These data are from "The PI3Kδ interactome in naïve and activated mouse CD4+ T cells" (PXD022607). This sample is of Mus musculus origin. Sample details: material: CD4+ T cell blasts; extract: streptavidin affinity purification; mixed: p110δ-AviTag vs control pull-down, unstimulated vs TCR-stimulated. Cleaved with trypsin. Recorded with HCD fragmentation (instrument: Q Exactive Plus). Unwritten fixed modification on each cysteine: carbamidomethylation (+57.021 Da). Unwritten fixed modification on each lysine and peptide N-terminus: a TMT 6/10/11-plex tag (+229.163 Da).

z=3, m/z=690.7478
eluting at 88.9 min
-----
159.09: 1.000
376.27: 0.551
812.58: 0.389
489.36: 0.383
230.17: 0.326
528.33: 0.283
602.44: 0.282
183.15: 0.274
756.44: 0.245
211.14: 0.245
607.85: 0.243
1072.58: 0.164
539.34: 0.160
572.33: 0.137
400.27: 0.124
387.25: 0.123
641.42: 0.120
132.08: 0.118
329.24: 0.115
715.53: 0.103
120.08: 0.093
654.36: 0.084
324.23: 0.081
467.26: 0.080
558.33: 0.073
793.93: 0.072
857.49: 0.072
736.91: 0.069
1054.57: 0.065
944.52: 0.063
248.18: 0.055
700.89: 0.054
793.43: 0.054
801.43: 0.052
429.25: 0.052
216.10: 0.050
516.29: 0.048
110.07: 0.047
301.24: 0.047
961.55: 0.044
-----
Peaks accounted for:
Imm-W: 159.09
int PL-CO: 183.15
int PL: 211.14
int SQ: 216.10
whole tag: 230.17
a(1): 301.24
int PLL: 324.23
b(1): 329.24
y(1): 376.27
b(2): 400.27
y(2): 489.36
b(3): 528.33
y(3): 602.44
b(4): 641.42
y(4): 715.53
b(5): 756.44
y(5): 812.58
b(6): 857.49
b(7): 944.52
b(8)-H2O: 1054.57
b(8): 1072.58
Likeliest peptide: VAQLDTSQWPLLLK
Probability: 0.99
Modified residues: only the fixed ones | Chemical formula: C91[13C]8H162N20[15N]2O25 | Matched intensity: 75% | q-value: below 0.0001 | Measured neutral mass: 2069.222 Da | Order taken from the database: none